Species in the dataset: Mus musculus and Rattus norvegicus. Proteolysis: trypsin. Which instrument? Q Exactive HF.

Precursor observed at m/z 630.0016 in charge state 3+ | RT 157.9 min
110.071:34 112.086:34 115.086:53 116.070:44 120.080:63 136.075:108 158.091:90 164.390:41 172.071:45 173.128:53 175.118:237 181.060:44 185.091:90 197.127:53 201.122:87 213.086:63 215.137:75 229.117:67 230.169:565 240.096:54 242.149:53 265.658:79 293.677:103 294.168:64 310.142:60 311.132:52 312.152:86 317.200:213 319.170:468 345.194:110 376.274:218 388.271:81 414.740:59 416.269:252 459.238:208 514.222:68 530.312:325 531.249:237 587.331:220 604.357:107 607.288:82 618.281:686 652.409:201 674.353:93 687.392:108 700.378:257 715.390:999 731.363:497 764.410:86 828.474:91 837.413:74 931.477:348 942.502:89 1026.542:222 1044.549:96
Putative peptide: [TMT6plex]-SVNGQIESLISPDGSR
Confidence: 0.99
Matched intensity: 70%
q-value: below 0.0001
Order not fixed by the main ion series: P12-D13, G14-S15
Peak assignments: 112.09 [Imm-R-NH3], 158.09 [y1-NH3+], 172.07 [NG internal], 173.13 [SL-CO internal], 175.12 [y1+], 185.09 [SP internal], 201.12 [SL internal], 213.09 [PD internal], 230.17 [tag ion], 242.15 [QI internal], 317.20 [b1+], 319.17 [y3+], 388.27 [a2+], 416.27 [b2+], 514.22 [y5-NH3+], 530.31 [b3+], 531.25 [y5+], 587.33 [b4+], 618.28 [y6+], 687.39 [a5+], 715.39 [b5+], 731.36 [y7+], 828.47 [b6+], 931.48 [y9+], 1026.54 [b8-H2O+], 1044.55 [b8+]